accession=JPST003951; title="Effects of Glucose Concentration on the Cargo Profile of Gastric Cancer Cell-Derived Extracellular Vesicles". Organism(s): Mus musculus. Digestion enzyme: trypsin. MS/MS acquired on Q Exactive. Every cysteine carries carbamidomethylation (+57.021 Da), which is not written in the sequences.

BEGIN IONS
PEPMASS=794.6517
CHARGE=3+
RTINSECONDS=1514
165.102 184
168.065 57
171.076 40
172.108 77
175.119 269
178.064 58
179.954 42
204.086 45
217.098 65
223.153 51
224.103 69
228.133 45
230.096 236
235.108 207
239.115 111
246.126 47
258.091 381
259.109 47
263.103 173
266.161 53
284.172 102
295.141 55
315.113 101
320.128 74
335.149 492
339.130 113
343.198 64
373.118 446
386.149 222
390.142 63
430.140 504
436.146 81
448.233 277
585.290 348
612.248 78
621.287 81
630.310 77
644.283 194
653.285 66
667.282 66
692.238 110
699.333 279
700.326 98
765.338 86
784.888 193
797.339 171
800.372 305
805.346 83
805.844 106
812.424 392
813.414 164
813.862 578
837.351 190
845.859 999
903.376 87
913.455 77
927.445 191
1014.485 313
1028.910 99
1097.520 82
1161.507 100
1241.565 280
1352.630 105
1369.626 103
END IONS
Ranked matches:
  FDGPCDPCQGSM[Oxidation]SDLNHICR: almost certain
Modifications: oxidation on M12
Elemental formula: C94H144N30O35S4
Monoisotopic mass: 2380.9293 Da
Intensity explained: 74%
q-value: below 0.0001
From protein: Agrin (Agrn, A2ASQ1)
Residues: 208-227
Explained peaks:
175.119: y1+
228.133: internal LN
230.096: internal PC-CO
235.108: a2+
258.091: internal PC
263.103: b2+
315.113: internal GPC
320.128: b3+
335.149: y2+
373.118: internal PCD
386.149: internal PCQ
430.140: internal DGPC
448.233: y3+
585.290: y4+
621.287: y11-CH4SO++
644.283: y11-H2O++
653.285: y11++
692.238: b6+
699.333: y5+
765.338: y13-CH4SO++
797.339: y13++
812.424: y6+
813.862: y14-CH4SO++
837.351: y14-NH3++
845.859: y14++
903.376: y15++
927.445: y7+
1014.485: y8+
1097.520: y9-CH4SO+
1161.507: y9+
1241.565: y11-CH4SO+
1369.626: y12-CH4SO+